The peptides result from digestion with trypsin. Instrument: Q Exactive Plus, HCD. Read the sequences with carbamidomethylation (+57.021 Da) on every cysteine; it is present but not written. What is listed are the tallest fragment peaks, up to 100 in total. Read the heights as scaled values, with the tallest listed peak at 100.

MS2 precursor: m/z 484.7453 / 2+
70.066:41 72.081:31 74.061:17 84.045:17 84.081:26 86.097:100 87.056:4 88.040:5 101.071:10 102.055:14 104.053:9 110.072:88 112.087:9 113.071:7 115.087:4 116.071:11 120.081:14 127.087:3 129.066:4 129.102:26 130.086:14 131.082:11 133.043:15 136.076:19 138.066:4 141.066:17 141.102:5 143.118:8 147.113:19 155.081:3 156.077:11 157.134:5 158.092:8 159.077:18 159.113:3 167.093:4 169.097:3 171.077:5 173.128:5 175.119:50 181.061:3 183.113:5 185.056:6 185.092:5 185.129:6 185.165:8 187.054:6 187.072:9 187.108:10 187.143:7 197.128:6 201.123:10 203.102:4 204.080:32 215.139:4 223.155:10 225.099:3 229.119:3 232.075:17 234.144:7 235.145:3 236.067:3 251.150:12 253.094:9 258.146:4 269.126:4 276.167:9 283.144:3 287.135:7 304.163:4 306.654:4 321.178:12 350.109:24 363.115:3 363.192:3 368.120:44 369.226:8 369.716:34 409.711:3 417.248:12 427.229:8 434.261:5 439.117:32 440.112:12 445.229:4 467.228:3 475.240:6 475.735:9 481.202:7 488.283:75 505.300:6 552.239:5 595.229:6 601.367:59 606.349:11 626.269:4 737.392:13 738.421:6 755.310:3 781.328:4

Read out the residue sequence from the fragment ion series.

The precursor ion (m/z 484.7453, charge 2+) has a neutral mass of 967.476 Da.

The y ladder begins at 19.018 (water plus a proton) and is read from the C-terminus:
y1 175.119: +156.101 = R
y2 304.163: +129.044 = E
y3 417.248: +113.085 = L/I
y4 488.283: +71.035 = A
y5 601.367: +113.084 = L/I
y6 738.421: +137.054 = H
Interval from the last y ion to the full peptide (MH+): 230.06 = possibly D + D

Reading the b ions from the N-terminus, with a proton (1.007) as the start:
b? 368.120: +367.113 = an unread stretch
b? 481.202: +113.082 = L/I
b? 552.239: +71.037 = A
What remains between the final b ion and the whole peptide (MH+, less water)? 398.23 = an unread stretch

These steps get as far as {230.06}HLALER, leaving the gaps open. L is written for L/I.

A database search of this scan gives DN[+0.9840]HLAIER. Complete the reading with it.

DN[+0.9840] accounts for the 230.06 gap (calc. 230.054).
Peptide mass: 967.472 Da (calculated).

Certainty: 0.99
Annotation:
immonium L/I	86.097
immonium H	110.072
y_4	488.283
y_5	601.367
y_1	175.119
b_3	368.120
y_6^2	369.716
b_3-18	350.109
immonium E-18	84.045
immonium E	102.055
y_3	417.248
HL internal	251.150
HL-28 internal	223.155
N[+0.9840]H internal	253.094
immonium R-17	112.087
prec-18^2	475.735
y_1-17	158.092
y_7^2	427.229
b_4	481.202
y_2-17	287.135
y_6	738.421
LA internal	185.129
a_1	88.040
b_5	552.239
LA-28 internal	157.134
y_2	304.163
N[+0.9840]H-28 internal	225.099